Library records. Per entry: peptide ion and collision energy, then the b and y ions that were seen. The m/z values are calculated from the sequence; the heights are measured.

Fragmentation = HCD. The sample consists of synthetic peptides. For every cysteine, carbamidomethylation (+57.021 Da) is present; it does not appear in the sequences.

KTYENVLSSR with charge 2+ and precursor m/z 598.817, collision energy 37
175.119 192 y1
230.150 70 b2
262.151 50 y2
349.183 169 y3
393.213 15 b3
462.267 256 y4
522.256 22 b4
561.336 157 y5
636.299 10 b5
675.378 466 y6
735.367 13 b6
804.421 436 y7
967.484 991 y8
1068.532 999 y9

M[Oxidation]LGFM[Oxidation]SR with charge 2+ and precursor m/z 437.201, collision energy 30
175.119 55 y1
261.127 175 b2
262.151 149 y2
278.631 7 y4^2
318.148 53 b3
363.684 74 y6^2
409.186 133 y3
465.217 6 b4
556.255 142 y4
613.276 999 y5
726.360 157 y6

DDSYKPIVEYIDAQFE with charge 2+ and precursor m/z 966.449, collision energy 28
148.060 310 y1
231.061 76 b2
295.129 999 y2
318.093 173 b3
423.187 145 y3
459.732 15 b8^2
481.157 100 b4
494.225 46 y4
524.253 181 b9^2
605.785 192 b10^2
609.251 117 y5
662.327 69 b11^2
706.304 33 b6
719.840 71 b12^2
722.336 59 y6
726.374 11 y12^2
755.359 26 b13^2
819.388 230 b7
885.399 47 y7
892.923 68 b15^2
918.457 364 b8
1014.441 37 y8
1047.499 721 b9
1113.510 14 y9
1210.563 425 b10
1323.647 164 y11
1438.674 158 b12
1451.742 29 y12
1509.711 98 b13
1637.769 125 b14

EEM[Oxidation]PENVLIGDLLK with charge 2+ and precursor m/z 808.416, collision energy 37
147.113 454 y1
259.092 427 b2
260.197 404 y2
373.281 336 y3
406.128 272 b3
488.308 113 y4
545.329 999 y5
605.856 73 y11^2
658.413 640 y6
771.497 871 y7
845.335 25 b7
870.566 272 y8
984.609 313 y9
1113.651 150 y10
1210.704 859 y11

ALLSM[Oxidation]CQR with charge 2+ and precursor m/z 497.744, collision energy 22
175.119 47 y1
185.128 500 b2
298.213 187 b3
303.178 18 y2
305.625 14 y4^2
349.141 50 y5^2
385.245 34 b4
405.683 999 y6^2
462.225 133 y7^2
463.208 77 y3
532.280 17 b5
610.244 137 y4
692.311 4 b6
697.276 812 y5
810.360 633 y6
820.369 24 b7

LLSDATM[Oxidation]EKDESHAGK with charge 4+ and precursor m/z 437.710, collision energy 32
147.113 120 y1
204.134 434 y2
206.619 55 y4^2
227.175 362 b2
250.135 69 y5^2
275.171 554 y3
314.207 18 b3
314.656 15 y6^2
383.173 15 y10^3
412.230 156 y4
416.856 74 y11^3
436.217 63 y8^2
440.535 68 y12^3
478.877 31 y13^3
499.262 235 y5
500.271 40 b5
500.738 66 y9^2
507.888 62 y14^3
574.256 405 y10^2
624.780 733 y11^2
625.284 415 b11^2
628.305 933 y6
660.298 999 y12^2
668.800 11 b12^2
717.812 591 y13^2
743.332 401 y7
761.328 398 y14^2
871.427 200 y8
1000.469 170 y9
1147.505 56 y10
1248.552 15 y11

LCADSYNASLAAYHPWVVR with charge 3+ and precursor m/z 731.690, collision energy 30
175.119 190 y1
274.122 911 b2
274.187 65 y2
328.698 42 y5^2
345.159 166 b3
373.256 54 y3
397.227 62 y6^2
460.186 102 b4
478.759 31 y7^2
514.277 78 y8^2
547.218 40 b5
549.796 125 y9^2
559.335 37 y4
606.338 88 y10^2
649.854 264 y11^2
656.388 999 y5
685.372 239 y12^2
742.394 381 y13^2
793.447 528 y6
823.926 260 y14^2
867.442 363 y15^2
924.955 506 y16^2
956.510 320 y7
960.474 835 y17^2
1027.547 380 y8
1040.489 171 y18^2
1098.584 484 y9
1211.668 151 y10
1298.700 223 y11
1369.738 75 y12
1483.781 54 y13

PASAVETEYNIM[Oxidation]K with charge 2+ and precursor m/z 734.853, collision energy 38
147.113 457 y1
169.097 999 b2
256.129 863 b3
294.148 544 y2
327.166 686 b4
407.232 168 y3
426.235 183 b5
521.275 161 y4
555.277 67 b6
684.339 137 y5
785.368 118 b8
813.381 88 y6
914.429 131 y7
948.431 72 b9
1043.471 137 y8

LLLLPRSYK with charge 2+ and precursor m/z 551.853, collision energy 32
147.113 91 y1
227.175 918 b2
310.176 11 y2
325.685 54 y5^2
340.259 343 b3
382.227 56 y6^2
397.208 12 y3
438.769 207 y7^2
453.344 17 b4
495.311 190 y8^2
553.309 17 y4
650.362 889 y5
706.497 4 b6
763.446 468 y6
793.529 8 b7
876.530 999 y7
956.593 30 b8
989.614 107 y8

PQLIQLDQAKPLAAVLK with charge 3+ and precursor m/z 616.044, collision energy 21
147.113 83 y1
226.119 568 b2
260.197 68 y2
339.203 248 b3
356.242 49 y7^2
420.289 35 y8^2
452.287 114 b4
519.837 100 y10^2
577.351 64 y11^2
580.345 73 b5
633.893 65 y12^2
693.429 51 b6
697.922 225 y13^2
711.476 280 y7
744.433 42 b14^2
754.464 407 y14^2
793.967 62 b15^2
808.456 79 b7
811.006 999 y15^2
839.571 41 y8
850.509 43 b16^2
875.035 161 y16^2
1007.552 76 b9

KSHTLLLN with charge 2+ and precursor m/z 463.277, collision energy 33
133.061 999 y1
216.134 22 b2
227.624 9 b4^2
246.145 277 y2
284.166 91 b5^2
340.708 320 b6^2
353.193 49 b3
359.229 17 y3
397.250 133 b7^2
454.241 45 b4
567.325 172 b5
573.361 7 y5
680.409 380 b6
793.493 125 b7
797.452 5 y7

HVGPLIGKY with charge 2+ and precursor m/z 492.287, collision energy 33
182.081 581 y1
237.135 999 b2
294.156 175 b3
297.186 33 y5^2
309.192 13 b6^2
310.176 279 y2
367.198 348 y3
391.209 22 b4
401.750 15 b8^2
480.282 134 y4
504.293 602 b5
617.377 700 b6
674.398 493 b7
690.419 104 y6
747.440 618 y7
802.493 72 b8
846.508 219 y8

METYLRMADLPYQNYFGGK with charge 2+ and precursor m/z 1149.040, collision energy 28
204.134 40 y2
261.156 259 y3
408.224 250 y4
571.287 178 y5
685.330 234 y6
794.387 91 b6
813.389 140 y7
863.900 47 b14^2
925.427 42 b7
945.432 128 b15^2
968.475 35 y16^2
996.464 134 b8
1018.999 279 y17^2
1073.505 751 y9
1111.491 999 b9
1186.589 731 y10
1224.575 868 b10
1301.616 42 y11
1372.653 41 y12
1484.691 109 b12
1503.694 27 y13
1612.750 46 b13